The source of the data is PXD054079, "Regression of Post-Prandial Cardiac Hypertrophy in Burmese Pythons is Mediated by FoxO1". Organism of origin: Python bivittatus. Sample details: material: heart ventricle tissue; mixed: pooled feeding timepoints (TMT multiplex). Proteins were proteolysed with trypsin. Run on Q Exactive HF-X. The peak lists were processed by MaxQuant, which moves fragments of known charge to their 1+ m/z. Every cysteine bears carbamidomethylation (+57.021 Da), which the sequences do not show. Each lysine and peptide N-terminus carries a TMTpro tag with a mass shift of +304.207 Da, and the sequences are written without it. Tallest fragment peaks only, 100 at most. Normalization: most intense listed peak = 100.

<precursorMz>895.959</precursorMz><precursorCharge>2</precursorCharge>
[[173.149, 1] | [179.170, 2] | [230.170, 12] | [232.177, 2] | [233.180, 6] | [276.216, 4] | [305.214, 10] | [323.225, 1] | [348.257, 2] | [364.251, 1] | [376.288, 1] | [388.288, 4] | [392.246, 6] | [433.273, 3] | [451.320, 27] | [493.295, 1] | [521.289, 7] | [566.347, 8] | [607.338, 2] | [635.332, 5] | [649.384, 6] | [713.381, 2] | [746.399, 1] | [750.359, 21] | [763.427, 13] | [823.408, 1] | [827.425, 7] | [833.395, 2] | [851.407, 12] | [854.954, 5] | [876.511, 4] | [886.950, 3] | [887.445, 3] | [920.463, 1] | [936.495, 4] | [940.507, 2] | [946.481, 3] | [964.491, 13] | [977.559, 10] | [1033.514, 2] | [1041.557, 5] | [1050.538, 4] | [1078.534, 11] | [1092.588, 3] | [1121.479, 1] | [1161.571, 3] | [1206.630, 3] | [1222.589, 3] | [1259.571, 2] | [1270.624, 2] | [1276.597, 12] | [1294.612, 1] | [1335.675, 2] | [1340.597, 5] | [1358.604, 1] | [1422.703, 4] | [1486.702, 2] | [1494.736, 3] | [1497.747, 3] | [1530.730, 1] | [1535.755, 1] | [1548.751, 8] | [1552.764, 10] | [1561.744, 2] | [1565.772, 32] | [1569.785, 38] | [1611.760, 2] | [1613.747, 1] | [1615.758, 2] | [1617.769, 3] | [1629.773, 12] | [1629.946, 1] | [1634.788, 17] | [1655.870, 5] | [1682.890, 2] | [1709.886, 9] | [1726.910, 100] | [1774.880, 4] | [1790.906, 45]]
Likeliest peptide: SENDTINM(ox)DK (very strong, 99%)
Modified residues: oxidation on M8
Elemental formula: C61[13C]14H125N15[15N]4O28S
Calculated mass: 1789.9013 Da
Organism: Python bivittatus
Measured neutral mass: 1789.903 Da
Residues whose order the peaks leave open: none
Identified fragments: tag ion 305.214 | a1 364.251 | b1 392.246 | y1 451.320 | a2 493.295 | b2 521.289 | y2 566.347 | a3 607.338 | b3 635.332 | y3-CH4SO 649.384 | y3 713.381 | b4 750.359 | y4-CH4SO 763.427 | a5 823.408 | y4 827.425 | b5-H2O 833.395 | b5 851.407 | y5-CH4SO 876.511 | prec-H2O++ 886.950 | prec-NH3++ 887.445 | a6 936.495 | y5 940.507 | b6-H2O 946.481 | b6 964.491 | y6-CH4SO 977.559 | y6 1041.557 | a7 1050.538 | b7 1078.534 | y7-CH4SO 1092.588 | b8-CH4SO 1161.571 | y8-CH4SO 1206.630 | y8 1270.624 | b9-CH4SO 1276.597 | y9-CH4SO 1335.675 | b9 1340.597 | prec 1790.906